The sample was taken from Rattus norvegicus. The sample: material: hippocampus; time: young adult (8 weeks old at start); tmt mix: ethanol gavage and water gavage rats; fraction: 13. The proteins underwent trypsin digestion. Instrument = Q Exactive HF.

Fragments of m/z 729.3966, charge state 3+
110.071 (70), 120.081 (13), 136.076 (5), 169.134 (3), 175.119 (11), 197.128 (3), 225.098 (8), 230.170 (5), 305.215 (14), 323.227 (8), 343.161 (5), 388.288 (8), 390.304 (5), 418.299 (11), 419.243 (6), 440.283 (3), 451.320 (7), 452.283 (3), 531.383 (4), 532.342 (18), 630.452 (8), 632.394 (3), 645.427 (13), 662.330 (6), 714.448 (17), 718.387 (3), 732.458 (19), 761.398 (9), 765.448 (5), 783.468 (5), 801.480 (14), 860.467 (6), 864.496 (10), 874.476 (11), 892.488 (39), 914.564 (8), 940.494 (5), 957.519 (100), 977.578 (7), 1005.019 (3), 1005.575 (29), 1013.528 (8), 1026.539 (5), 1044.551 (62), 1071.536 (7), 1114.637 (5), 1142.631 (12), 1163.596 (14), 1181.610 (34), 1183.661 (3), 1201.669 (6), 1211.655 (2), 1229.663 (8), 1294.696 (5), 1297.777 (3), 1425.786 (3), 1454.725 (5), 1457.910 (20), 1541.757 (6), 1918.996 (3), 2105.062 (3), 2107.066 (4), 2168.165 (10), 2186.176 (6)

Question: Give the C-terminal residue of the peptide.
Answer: The residue is arginine (R).

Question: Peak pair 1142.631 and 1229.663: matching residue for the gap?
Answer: Observed 87.032, residue mass 87.032, matched to serine (S).

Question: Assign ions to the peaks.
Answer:
- imm H, 110.07
- internal PV-CO, 169.13
- y1, 175.12
- internal PV, 197.13
- internal HS, 225.10
- intact tag, 305.22
- internal VNE, 343.16
- a1, 390.30
- b1, 418.30
- y3, 419.24
- b2, 532.34
- b3, 645.43
- y5, 662.33
- b4-H2O, 714.45
- b4, 732.46
- y6, 761.40
- y7, 860.47
- a5, 864.50
- b5-H2O, 874.48
- b5, 892.49
- y8-NH3, 940.49
- y8, 957.52
- a6, 977.58
- b6, 1005.58
- y9-H2O, 1026.54
- y9, 1044.55
- a7, 1114.64
- b7, 1142.63
- y10-H2O, 1163.60
- y10, 1181.61
- a8, 1201.67
- b8-H2O, 1211.66
- b8, 1229.66
- y11, 1294.70
- b10, 1425.79
- y12, 1454.73
- y13, 1541.76
- precursor, 2186.18

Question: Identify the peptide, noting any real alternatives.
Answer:
1. [TMTpro]-LNLSC[Carbamidomethyl]IHSPVVNELMR	almost certain

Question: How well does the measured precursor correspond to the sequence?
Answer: With a calculated m/z of 729.3963, the error comes to +0.3 ppm.

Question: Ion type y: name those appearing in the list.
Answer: y1, y3, y5, y6, y7, y8, y9, y10, y11, y12 and y13.

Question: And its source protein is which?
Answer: Nucleolar protein 58 (Nop58, Q9QZ86), residues 102 to 117.